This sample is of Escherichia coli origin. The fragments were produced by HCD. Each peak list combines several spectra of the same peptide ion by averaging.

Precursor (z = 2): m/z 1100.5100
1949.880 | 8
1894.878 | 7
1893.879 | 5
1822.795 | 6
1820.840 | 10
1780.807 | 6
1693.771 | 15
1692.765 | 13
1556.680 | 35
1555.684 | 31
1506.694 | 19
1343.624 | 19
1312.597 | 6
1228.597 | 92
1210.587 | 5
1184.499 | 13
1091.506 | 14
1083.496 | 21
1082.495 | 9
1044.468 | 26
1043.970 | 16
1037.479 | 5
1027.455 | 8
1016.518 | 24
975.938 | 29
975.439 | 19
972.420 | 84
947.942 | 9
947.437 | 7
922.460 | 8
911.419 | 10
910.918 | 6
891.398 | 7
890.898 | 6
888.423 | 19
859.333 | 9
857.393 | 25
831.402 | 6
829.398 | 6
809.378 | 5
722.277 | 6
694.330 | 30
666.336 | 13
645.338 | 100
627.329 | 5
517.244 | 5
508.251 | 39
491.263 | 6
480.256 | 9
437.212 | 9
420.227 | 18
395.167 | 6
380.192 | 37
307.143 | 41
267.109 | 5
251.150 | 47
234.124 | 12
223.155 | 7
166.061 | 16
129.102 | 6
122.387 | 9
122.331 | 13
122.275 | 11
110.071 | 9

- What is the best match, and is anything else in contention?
  IHEGAWYDPDKGGEPGALC[+57.0215]K
Confidence: 0.99

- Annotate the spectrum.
  - 307.143: y2
- 420.227: y3
- 491.263: y4
- 645.338: y6
- 831.402: y8
- 888.423: y9
- 1016.518: y10
- 1228.597: y12
- 1343.624: y13
- 1506.694: y14
- 1692.765: y15
- 1820.840: y17
- 910.918: y17++
- 1949.880: y18
- 975.439: y18++
- 1043.970: y19++
- 251.150: b2
- 380.192: b3
- 437.212: b4
- 508.251: b5
- 694.330: b6
- 857.393: b7
- 972.420: b8
- 1184.499: b10
- 1312.597: b11
- 1555.684: b14
- 890.898: b17++
- 1893.879: b18
- 947.437: b18++
- 1027.455: b19++
- 129.102: y1-H2O
- 1210.587: y12-H2O
- 223.155: a2
- 480.256: a5
- 666.336: a6
- 829.398: a7
- 1091.506: prec-H2O++
- 267.109: internal HE
- 395.167: internal HEGA
- 110.071: H immonium
- 891.398: b17++ M+1
- 911.419: y17++ M+1
- 947.942: b18++ M+1
- 975.938: y18++ M+1
- 1044.468: y19++ M+1
- 1556.680: b14 M+1
- 1693.771: y15 M+1
- 1894.878: b18 M+1

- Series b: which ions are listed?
  b2, b3, b4, b5, b6, b7, b8, b10, b11, b14, b17, b18 and b19.

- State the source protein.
  Trimethylamine-N-oxide reductase 1 (torA, P33225), residues 767 to 786.

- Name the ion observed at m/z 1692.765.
  m/z 1692.765 corresponds to y15, i.e. the last 15 residues (WYDPDKGGEPGALCK), charge 1+.